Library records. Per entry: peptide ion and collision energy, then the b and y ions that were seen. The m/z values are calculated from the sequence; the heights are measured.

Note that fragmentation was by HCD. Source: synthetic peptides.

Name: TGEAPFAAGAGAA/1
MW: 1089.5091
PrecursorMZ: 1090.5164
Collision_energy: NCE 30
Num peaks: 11
359.156 300 b4
417.209 260 y6
456.209 190 b5
488.246 300 y7
603.277 370 b6
674.314 669 b7
732.367 999 y9
745.352 450 b8
802.373 270 b9
873.410 190 b10
930.432 210 b11

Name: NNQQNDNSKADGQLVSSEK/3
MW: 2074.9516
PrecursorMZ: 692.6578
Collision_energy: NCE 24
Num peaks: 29
147.113 36 y1
229.093 410 b2
276.155 18 y2
357.152 268 b3
363.187 54 y3
424.230 18 y8(2+)
450.219 250 y4
485.210 107 b4
549.288 232 y5
557.747 36 b10(2+)
581.309 54 y11(2+)
615.261 36 b11(2+)
624.825 125 y12(2+)
643.771 18 b12(2+)
662.372 196 y6
681.847 178 y13(2+)
707.801 18 b13(2+)
714.280 36 b6
739.360 214 y14(2+)
764.343 54 b14(2+)
790.430 54 y7
796.382 714 y15(2+)
847.452 214 y8
860.411 999 y16(2+)
915.355 18 b8
924.440 749 y17(2+)
962.479 161 y9
981.462 36 y18(2+)
1033.516 196 y10

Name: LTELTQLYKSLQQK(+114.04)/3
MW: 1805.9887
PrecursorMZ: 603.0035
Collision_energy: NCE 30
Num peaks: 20
215.139 899 b2
261.156 999 y1
344.182 330 b3
389.214 410 y2
457.266 70 b4
517.273 90 y3
625.349 100 y9(2+)
675.872 500 y10(2+)
686.372 140 b6
717.389 300 y5
732.414 170 y11(2+)
796.936 440 y12(2+)
845.484 330 y6
847.460 430 y13(2+)
962.519 100 b8
1008.547 460 y7
1121.631 190 y8
1177.646 80 b10
1249.690 90 y9
1350.738 120 y10

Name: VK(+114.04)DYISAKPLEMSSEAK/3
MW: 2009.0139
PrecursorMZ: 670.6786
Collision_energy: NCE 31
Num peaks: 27
147.113 160 y1
218.150 190 y2
342.214 70 b2
434.225 40 y4
457.241 80 b3
496.242 300 y9(2+)
521.257 110 y5
558.806 40 b9(2+)
560.289 50 y10(2+)
620.304 60 b4
639.324 150 y12(2+)
652.297 130 y6
695.866 120 y13(2+)
733.388 110 b5
777.398 160 y14(2+)
781.340 260 y7
820.420 70 b6
832.422 40 b14(2+)
834.911 460 y15(2+)
891.457 170 b7
894.424 170 y8
955.980 190 y16(2+)
991.477 999 y9
1019.552 50 b8
1119.571 50 y10
1190.609 50 y11
1277.641 80 y12